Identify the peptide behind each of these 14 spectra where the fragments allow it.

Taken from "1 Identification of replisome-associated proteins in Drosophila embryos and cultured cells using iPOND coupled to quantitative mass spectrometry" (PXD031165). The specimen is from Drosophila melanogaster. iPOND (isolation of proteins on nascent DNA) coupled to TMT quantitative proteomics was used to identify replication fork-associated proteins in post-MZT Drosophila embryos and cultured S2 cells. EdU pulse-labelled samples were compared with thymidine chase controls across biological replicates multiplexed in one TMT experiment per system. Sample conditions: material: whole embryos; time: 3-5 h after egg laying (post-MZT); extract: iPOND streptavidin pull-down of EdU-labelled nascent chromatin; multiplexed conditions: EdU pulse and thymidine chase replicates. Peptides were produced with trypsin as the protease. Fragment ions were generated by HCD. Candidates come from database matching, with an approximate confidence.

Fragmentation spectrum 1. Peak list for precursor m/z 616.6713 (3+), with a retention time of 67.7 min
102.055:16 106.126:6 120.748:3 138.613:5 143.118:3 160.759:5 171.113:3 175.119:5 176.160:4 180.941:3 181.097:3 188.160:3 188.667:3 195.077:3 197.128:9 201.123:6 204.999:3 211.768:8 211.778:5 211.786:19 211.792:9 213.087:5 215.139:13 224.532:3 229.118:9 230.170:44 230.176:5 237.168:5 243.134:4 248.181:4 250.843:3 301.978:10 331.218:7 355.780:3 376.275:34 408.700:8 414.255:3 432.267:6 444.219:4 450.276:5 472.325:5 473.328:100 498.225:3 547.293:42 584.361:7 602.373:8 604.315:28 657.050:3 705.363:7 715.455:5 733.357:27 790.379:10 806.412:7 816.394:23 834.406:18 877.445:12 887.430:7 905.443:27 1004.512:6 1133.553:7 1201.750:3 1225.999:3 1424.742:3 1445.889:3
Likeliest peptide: [+229.1629]-TTN[+0.9840]GETAVELEPK[+229.1629]
Assignment confidence: very high, 99%
Not ruled out: none in contention
Share of listed intensity explained: 73% | Bond coverage: 12 of 12 | Protein match: Recombination repair protein 1 (Rrp1, P27864) | Protein's organism: Drosophila melanogaster
Peak assignments:
473.328  y2
230.170  cleaved tag
547.293  b3
376.275  y1
604.315  b4
905.443  b7
733.357  b5
816.394  b6-H2O
834.406  b6
102.055  E immonium
215.139  int(EL-CO)
877.445  a7
229.118  int(VE)
602.373  y3
584.361  y3-H2O
705.363  a5
331.218  b1
1133.553  b9
887.430  b7-H2O
806.412  a6
201.123  int(VE-CO)
432.267  b2
1004.512  b8
237.168  y2^2+
715.455  y4
243.134  int(EL)
414.255  b2-H2O
143.118  int(AV-CO)
171.113  int(AV)

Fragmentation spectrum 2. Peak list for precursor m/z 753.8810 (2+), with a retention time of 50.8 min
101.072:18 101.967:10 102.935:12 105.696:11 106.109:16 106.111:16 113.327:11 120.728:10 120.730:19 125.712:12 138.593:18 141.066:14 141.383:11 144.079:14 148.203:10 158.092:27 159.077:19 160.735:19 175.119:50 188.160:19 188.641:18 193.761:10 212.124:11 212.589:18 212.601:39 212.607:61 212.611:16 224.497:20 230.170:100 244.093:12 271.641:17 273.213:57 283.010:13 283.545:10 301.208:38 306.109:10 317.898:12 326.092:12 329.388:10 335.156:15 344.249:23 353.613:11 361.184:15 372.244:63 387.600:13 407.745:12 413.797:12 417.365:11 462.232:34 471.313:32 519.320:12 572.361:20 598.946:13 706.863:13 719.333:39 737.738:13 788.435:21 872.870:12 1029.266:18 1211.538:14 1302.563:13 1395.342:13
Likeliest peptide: [+229.1629]-AAVTTDQETGER
Assignment confidence: very high, 99%
Not ruled out: none in contention
Share of listed intensity explained: 43% | Bond coverage: 8 of 11 | Protein match: DNA replication licensing factor Mcm3 (Mcm3, Q9XYU1) | Protein's organism: Drosophila melanogaster
Peak assignments:
230.170  cleaved tag
372.244  b2
273.213  a1
175.119  y1
719.333  y6
301.208  b1
462.232  y4
471.313  b3
158.092  y1-NH3
344.249  a2
788.435  b6
572.361  b4
101.072  Q immonium
361.184  y3

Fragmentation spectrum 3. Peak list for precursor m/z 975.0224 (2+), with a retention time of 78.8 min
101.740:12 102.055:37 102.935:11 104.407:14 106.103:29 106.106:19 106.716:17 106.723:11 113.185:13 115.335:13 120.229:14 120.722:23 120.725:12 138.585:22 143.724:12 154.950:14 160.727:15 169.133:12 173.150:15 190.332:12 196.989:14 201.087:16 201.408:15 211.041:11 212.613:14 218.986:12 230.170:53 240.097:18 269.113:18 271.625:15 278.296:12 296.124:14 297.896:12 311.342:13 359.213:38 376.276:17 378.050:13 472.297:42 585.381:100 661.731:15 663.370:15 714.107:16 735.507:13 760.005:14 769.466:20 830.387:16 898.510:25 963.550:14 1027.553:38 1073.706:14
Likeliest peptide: [+229.1629]-ELLPSEELAEQVLSY
Assignment confidence: very high, 99%
Not ruled out: none in contention
Share of listed intensity explained: 38% | Bond coverage: 7 of 14 | Protein match: 26S proteasome non-ATPase regulatory subunit 8 (Rpn12, Q9V436) | Protein's organism: Drosophila melanogaster
Peak assignments:
585.381  b3
230.170  cleaved tag
472.297  b2
1027.553  b7
359.213  b1
102.055  E immonium
898.510  b6
769.466  b5
269.113  y2

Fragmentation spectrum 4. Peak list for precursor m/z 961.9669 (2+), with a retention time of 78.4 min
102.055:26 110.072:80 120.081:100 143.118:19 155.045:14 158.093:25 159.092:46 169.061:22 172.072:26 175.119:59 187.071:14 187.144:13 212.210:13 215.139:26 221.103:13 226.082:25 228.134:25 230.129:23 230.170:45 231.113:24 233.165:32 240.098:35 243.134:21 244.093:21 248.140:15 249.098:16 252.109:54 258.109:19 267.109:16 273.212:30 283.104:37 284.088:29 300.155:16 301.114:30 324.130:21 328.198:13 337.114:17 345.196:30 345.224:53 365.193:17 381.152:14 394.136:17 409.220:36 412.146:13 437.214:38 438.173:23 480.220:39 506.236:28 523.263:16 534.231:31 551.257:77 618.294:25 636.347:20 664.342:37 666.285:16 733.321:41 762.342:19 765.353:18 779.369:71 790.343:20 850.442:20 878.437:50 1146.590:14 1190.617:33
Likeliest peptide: [+229.1629]-DSGEN[+0.9840]GATSWTLEGLR
Assignment confidence: moderate, 75%
Not ruled out: none in contention
Peak assignments:
175.119  y1
345.224  y3
159.092  W immonium
230.170  cleaved tag
733.321  b5
1190.617  y11
345.196  b1
102.055  E immonium
158.093  y1-NH3
618.294  b4
790.343  b6
762.342  a6
328.198  y3-NH3

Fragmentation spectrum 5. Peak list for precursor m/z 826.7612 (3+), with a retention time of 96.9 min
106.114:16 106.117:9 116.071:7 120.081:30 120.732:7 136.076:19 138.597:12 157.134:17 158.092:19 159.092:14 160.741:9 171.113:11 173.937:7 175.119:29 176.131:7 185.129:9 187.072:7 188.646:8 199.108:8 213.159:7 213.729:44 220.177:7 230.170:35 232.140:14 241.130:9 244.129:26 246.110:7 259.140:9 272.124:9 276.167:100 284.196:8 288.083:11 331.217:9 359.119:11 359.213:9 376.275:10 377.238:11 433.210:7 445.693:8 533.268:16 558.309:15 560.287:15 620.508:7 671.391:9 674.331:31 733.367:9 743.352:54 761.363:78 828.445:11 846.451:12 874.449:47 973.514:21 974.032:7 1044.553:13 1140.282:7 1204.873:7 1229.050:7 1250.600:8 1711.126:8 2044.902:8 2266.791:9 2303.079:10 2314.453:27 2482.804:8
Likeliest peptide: [+229.1629]-ESNGGSIVAIAGDDFAVIAADTR
Assignment confidence: very high, 99%
Not ruled out: none in contention
Share of listed intensity explained: 61% | Bond coverage: 11 of 22 | Protein match: Proteasome subunit beta type-1 (Prosbeta6, P40304) | Protein's organism: Drosophila melanogaster
Peak assignments:
276.167  y2
761.363  b6
743.352  b6-H2O
874.449  b7
230.170  cleaved tag
674.331  b5
120.081  F immonium
175.119  y1
973.514  b8
158.092  y1-NH3
157.134  int(AI-CO)
533.268  y5
560.287  b3
1044.553  b9
846.451  a7
171.113  int(VA)
359.119  int(AGDD)
288.083  int(GDD)
259.140  y2-NH3
185.129  int(AI)
359.213  b1
331.217  a1
733.367  a6
1250.600  y12
284.196  int(IVA)
187.072  int(AD)
213.159  int(IV)
433.210  int(DFAV)

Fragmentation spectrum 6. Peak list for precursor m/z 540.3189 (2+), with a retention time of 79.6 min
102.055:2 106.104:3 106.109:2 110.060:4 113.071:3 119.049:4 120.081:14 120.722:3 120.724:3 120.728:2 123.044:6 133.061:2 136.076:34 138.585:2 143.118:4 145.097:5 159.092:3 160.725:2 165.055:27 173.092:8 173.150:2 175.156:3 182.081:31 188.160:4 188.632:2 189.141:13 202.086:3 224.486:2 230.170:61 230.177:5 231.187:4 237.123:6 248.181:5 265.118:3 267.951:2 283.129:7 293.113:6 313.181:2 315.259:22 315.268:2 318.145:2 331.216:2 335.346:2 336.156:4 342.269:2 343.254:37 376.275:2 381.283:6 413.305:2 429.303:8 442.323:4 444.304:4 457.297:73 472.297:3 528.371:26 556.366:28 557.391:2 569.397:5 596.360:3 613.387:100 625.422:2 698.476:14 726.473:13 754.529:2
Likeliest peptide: [+229.1629]-INVGIATY
Assignment confidence: very high, 99%
Not ruled out: none in contention
Share of listed intensity explained: 71% | Bond coverage: 7 of 7 | Protein match: Chitinase-like protein Idgf4 (Idgf4, Q9W303) | Protein's organism: Drosophila melanogaster
Peak assignments:
613.387  b4
457.297  b2
230.170  cleaved tag
343.254  b1
136.076  Y immonium
182.081  y1
556.366  b3
528.371  a3
315.259  a1
698.476  a5
726.473  b5
173.092  int(AT)
429.303  a2
283.129  y2
145.097  int(AT-CO)
336.156  y3-H2O
596.360  b4-NH3
265.118  y2-H2O

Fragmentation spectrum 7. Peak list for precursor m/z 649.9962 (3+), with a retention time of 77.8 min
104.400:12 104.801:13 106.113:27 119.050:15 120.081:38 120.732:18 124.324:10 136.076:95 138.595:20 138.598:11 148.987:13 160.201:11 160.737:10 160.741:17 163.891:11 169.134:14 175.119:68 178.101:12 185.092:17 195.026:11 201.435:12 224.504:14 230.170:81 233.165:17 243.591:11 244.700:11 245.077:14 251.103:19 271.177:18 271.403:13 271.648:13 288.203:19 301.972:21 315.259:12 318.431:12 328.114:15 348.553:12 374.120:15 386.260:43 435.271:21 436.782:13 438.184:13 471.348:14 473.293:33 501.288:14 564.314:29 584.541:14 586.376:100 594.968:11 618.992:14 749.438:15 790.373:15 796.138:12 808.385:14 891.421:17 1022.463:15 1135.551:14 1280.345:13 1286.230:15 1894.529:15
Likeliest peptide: IK[+229.1629]DYLMM[+15.9949]EDEFIR
Assignment confidence: low, 60%
Not ruled out: IK[+229.1629]DYLM[+15.9949]MEDEFIR (low, 40%)
The fragments leave the site open.
Protein match: 26S proteasome regulatory subunit 4 (Rpt2, P48601) | Protein's organism: Drosophila melanogaster
Peak assignments (first sequence):
586.376  b3
136.076  Y immonium
230.170  cleaved tag
175.119  y1
120.081  F immonium
564.314  y4
435.271  y3
288.203  y2
271.177  y2-NH3
891.421  y7-CH4SO
749.438  b4
790.373  y6-H2O
1022.463  y8-CH4SO
374.120  int(EDE)
1135.551  y9-CH4SO
808.385  y6
471.348  b2

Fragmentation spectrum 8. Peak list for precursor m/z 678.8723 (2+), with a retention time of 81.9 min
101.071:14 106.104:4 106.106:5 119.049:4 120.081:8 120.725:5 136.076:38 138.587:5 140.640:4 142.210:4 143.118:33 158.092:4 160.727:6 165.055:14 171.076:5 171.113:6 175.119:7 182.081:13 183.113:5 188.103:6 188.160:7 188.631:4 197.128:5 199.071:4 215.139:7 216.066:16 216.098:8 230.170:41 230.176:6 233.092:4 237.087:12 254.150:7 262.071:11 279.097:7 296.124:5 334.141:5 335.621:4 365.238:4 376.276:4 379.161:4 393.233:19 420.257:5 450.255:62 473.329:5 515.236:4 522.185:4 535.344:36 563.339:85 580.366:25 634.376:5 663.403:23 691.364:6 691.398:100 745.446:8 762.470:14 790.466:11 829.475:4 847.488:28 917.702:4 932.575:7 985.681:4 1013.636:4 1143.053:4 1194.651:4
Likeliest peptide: [+229.1629]-YGIQVGLTNY
Assignment confidence: very high, 99%
Not ruled out: none in contention
Share of listed intensity explained: 70% | Bond coverage: 8 of 9
Peak assignments:
691.398  b4
563.339  b3
450.255  b2
230.170  cleaved tag
136.076  Y immonium
535.344  a3
143.118  int(GI-CO)
847.488  b6
663.403  a4
393.233  b1
101.071  Q immonium
762.470  a5
182.081  y1
790.466  b5
216.098  int(TN)
215.139  int(LT)
279.097  y2-NH3
171.113  int(GI)
188.103  int(TN-CO)
197.128  int(LT-H2O)
296.124  y2
379.161  y3-H2O
365.238  a1
829.475  b6-H2O

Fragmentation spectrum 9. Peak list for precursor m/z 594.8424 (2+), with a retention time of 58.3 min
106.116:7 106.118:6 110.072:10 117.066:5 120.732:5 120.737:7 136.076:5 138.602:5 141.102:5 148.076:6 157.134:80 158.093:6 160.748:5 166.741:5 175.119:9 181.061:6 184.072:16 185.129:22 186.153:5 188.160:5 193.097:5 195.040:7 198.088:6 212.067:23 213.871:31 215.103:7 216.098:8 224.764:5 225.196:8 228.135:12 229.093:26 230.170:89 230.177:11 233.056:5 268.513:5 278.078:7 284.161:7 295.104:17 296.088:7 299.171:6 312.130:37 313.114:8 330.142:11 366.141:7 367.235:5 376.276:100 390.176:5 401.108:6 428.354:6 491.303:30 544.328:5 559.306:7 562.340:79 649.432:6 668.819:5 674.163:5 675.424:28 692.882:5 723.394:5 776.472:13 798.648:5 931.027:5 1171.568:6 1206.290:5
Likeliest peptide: AINNTIADK[+229.1629]
Assignment confidence: very high, 99%
Not ruled out: none in contention
Share of listed intensity explained: 55% | Bond coverage: 7 of 8 | Protein match: Chaperonin containing TCP1 subunit 6 (CCT6, Q9VXQ5) | Protein's organism: Drosophila melanogaster
Peak assignments:
376.276  y1
230.170  cleaved tag
157.134  a2
562.340  y3
312.130  int(NNT-H2O)
491.303  y2
675.424  y4
185.129  b2
776.472  y5
330.142  int(NNT)
299.171  b3
544.328  y3-H2O

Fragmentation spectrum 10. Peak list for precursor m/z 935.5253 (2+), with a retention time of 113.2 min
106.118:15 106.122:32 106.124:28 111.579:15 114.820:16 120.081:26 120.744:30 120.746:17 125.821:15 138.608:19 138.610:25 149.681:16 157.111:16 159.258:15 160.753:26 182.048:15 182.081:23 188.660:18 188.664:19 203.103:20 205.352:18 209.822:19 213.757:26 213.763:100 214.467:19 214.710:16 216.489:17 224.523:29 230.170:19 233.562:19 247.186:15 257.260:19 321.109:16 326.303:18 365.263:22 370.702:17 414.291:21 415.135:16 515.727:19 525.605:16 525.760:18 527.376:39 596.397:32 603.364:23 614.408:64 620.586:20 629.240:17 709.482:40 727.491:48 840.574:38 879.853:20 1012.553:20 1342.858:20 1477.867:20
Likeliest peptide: [+229.1629]-ALLSIIETQLFTEY
Assignment confidence: moderate, 80%
Not ruled out: none in contention
Peak assignments:
614.408  b4
727.491  b5
709.482  b5-H2O
527.376  b3
840.574  b6
596.397  b4-H2O
120.081  F immonium
182.081  y1
414.291  b2
230.170  cleaved tag

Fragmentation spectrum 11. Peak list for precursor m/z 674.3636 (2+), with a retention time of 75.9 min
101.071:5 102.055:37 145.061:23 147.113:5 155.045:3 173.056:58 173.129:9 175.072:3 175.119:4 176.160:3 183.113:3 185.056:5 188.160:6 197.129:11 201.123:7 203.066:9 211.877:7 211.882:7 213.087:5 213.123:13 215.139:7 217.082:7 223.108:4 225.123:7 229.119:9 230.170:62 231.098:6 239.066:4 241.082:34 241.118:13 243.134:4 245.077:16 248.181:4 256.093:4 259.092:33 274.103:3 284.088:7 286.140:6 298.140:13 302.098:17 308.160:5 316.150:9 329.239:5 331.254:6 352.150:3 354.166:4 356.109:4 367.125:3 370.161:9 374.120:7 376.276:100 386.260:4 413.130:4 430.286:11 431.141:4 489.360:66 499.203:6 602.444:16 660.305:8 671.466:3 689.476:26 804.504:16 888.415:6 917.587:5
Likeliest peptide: GDEELDSLIK[+229.1629]
Assignment confidence: very high, 99%
Not ruled out: none in contention
Share of listed intensity explained: 79% | Bond coverage: 8 of 9 | Protein match: Histone H2A.v (His2Av, P08985) | Protein's organism: Drosophila melanogaster
Peak assignments:
376.276  y1
489.360  y2
230.170  cleaved tag
173.056  b2
102.055  E immonium
241.082  int(EE-H2O)
259.092  int(EE)
689.476  y4
145.061  a2
302.098  b3
804.504  y5
245.077  int(DE)
602.444  y3
298.140  int(LDS-H2O)
229.119  int(LD)
203.066  int(DS)
316.150  int(LDS)
173.129  int(SL-CO)
201.123  int(SL)
215.139  int(EL-CO)
217.082  int(DE-CO)
284.088  b3-H2O
225.123  int(EL-H2O)
374.120  int(DEE)
231.098  int(EE-CO)
917.587  y6
185.056  int(DS-H2O)
243.134  int(EL)
431.141  b4
413.130  b4-H2O
356.109  int(DEE-H2O)
274.103  a3
175.072  int(DS-CO)
183.113  int(SL-H2O)
155.045  b2-H2O
671.466  y4-H2O

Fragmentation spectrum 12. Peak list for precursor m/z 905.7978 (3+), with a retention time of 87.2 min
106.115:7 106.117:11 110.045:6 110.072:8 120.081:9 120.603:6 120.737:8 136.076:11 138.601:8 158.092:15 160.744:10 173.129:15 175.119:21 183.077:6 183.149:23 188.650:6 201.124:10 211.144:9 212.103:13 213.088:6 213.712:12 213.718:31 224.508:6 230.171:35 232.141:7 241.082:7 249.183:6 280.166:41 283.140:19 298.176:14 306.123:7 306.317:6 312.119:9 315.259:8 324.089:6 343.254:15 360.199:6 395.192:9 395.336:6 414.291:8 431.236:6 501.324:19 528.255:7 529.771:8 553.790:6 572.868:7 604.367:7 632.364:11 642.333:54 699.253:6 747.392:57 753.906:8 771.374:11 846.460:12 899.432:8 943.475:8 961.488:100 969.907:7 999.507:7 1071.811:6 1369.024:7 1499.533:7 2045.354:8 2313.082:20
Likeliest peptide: [+229.1629]-LASMDVDP[+15.9949]LSLEEAVQEPNAQGR via the M+1 peak
Assignment confidence: high, 90%
Not ruled out: none in contention
Share of listed intensity explained: 55% | Bond coverage: 14 of 22 | Protein match: Origin recognition complex subunit 1 (Orc1, O16810) | Protein's organism: Drosophila melanogaster
Peak assignments:
961.488  b7
747.392  b5
642.333  y6
230.171  cleaved tag
175.119  y1
283.140  int(PNA)
501.324  b3
158.092  y1-NH3
173.129  int(LS-CO)
343.254  b1
212.103  int(PN)
846.460  b6
771.374  y7
632.364  b4
201.124  int(LS)
943.475  b7-H2O
414.291  b2
315.259  a1
899.432  y8
232.141  y2
528.255  y5-NH3
604.367  a4
360.199  y3
431.236  y4

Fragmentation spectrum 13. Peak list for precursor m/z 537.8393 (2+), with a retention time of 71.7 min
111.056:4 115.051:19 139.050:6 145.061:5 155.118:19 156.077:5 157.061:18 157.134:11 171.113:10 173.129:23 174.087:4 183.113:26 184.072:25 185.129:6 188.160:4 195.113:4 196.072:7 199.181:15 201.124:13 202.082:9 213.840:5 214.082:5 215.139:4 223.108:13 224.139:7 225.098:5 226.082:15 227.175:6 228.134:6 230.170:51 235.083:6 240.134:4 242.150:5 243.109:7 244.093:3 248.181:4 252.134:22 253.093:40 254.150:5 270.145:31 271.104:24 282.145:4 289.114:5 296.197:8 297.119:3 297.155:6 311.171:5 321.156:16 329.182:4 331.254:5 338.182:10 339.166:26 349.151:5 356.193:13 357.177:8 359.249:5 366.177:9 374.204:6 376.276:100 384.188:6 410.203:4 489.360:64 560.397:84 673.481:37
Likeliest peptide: GGSSLLAIK[+229.1629]
Assignment confidence: very high, 99%
Not ruled out: none in contention
Share of listed intensity explained: 57% | Bond coverage: 7 of 8
Peak assignments:
376.276  y1
560.397  y3
489.360  y2
230.170  cleaved tag
673.481  y4
183.113  int(SL-H2O)
184.072  b3-H2O
271.104  b4-H2O
173.129  int(SL-CO)
115.051  b2
199.181  int(LL-CO)
201.124  int(SL)
157.134  int(LA-CO)
202.082  b3
384.188  b5-H2O
227.175  int(LL)
185.129  int(LA)
359.249  y1-NH3
289.114  b4
145.061  int(GS)
174.087  a3

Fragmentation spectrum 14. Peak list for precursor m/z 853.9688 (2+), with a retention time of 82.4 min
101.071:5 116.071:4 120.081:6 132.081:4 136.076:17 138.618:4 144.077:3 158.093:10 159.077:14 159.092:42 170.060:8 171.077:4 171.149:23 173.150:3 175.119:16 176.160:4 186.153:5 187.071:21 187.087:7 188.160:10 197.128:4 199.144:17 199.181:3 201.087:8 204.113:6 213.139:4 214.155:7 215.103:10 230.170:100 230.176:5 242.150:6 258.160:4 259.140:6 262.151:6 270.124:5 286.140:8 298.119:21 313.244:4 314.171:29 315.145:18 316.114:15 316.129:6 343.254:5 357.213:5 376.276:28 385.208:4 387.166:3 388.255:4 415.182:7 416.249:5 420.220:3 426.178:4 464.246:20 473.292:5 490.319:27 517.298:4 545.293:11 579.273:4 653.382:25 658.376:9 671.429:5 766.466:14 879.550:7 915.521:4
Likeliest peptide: VVDAEWQILYNK[+229.1629]
Assignment confidence: very high, 99%
Not ruled out: none in contention
Share of listed intensity explained: 54% | Bond coverage: 8 of 11 | Protein match: T-complex protein 1 subunit eta (CCT7, Q9VHL2) | Protein's organism: Drosophila melanogaster
Peak assignments:
230.170  cleaved tag
159.092  W immonium
314.171  b3
376.276  y1
490.319  y2
653.382  y3
171.149  a2
136.076  Y immonium
199.144  b2
316.114  int(DAE)
766.466  y4
286.140  int(VDA)
415.182  int(VDAE)
879.550  y5
473.292  y2-NH3
357.213  a4
101.071  Q immonium
385.208  b4
387.166  int(AEW)